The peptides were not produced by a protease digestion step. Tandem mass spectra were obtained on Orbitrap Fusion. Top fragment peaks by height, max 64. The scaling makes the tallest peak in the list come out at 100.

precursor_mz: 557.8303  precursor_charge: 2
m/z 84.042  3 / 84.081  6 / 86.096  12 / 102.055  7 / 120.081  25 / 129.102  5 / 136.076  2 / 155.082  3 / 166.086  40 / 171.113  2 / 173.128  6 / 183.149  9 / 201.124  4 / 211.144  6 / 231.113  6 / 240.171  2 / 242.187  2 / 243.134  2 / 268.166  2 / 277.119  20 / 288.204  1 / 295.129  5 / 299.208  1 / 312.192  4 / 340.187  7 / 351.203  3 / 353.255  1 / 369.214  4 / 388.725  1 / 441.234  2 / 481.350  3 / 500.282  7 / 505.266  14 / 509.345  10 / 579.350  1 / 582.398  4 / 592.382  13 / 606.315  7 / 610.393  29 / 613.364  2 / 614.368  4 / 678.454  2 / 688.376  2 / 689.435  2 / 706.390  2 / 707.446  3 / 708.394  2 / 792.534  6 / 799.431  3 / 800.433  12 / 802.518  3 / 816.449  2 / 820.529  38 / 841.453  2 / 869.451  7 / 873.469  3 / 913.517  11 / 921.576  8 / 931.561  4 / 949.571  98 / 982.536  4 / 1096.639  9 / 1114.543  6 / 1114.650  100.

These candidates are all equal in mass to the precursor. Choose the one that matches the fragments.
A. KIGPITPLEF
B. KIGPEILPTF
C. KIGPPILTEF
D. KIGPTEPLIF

Answer: A (KIGPITPLEF). Count of matched b and y ions: 13 for A, 6 for B, 8 for C and 6 for D.

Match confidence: 99%
Fragment ions: immonium K-NH3 (84.08), immonium L/I (86.10), immonium E (102.06), immonium F (120.08), int. GP (155.08), y_1 (166.09), int. IG (171.11), int. PI-CO (183.15), int. PI (211.14), b_2 (242.19), int. LE (243.13), int. IGP (268.17), y_2-H2O (277.12), y_2 (295.13), b_3 (299.21), int. PIT (312.19), int. PLE (340.19), int. GPIT (369.21), int. TPLE (441.23), a_5 (481.35), y_4 (505.27), b_5 (509.35), a_6 (582.40), b_6-H2O (592.38), y_5 (606.32), b_6 (610.39), b_7-H2O (689.44), b_7 (707.45), a_8 (792.53), b_8-H2O (802.52), y_7 (816.45), b_8 (820.53), y_8 (873.47), a_9 (921.58), b_9-H2O (931.56), b_9 (949.57), parent (1114.65)